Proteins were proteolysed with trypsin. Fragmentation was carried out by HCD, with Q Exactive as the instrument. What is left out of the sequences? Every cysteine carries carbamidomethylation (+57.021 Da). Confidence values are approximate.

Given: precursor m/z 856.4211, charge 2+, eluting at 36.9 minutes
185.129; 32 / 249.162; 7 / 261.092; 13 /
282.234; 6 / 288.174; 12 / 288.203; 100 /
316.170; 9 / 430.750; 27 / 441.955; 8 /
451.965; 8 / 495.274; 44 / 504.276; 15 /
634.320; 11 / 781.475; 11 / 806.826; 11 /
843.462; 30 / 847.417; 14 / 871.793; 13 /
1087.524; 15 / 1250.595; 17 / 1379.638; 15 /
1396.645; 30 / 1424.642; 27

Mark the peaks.
288.203 y2; 504.276 y4; 430.750 y7 2+; 495.274 y8 2+; 634.320 y10 2+; 185.129 b2; 316.170 b3; 1424.642 b12; 843.462 y7-NH3; 1087.524 y9-NH3; 1250.595 y10-NH3; 1379.638 y11-NH3; 288.174 a3; 1396.645 a12; 847.417 parent-H2O 2+; 261.092 internal-ME

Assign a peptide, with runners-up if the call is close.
{"ALMEYDESLRSELR": "confident"}

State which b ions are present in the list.
b2, b3 and b12.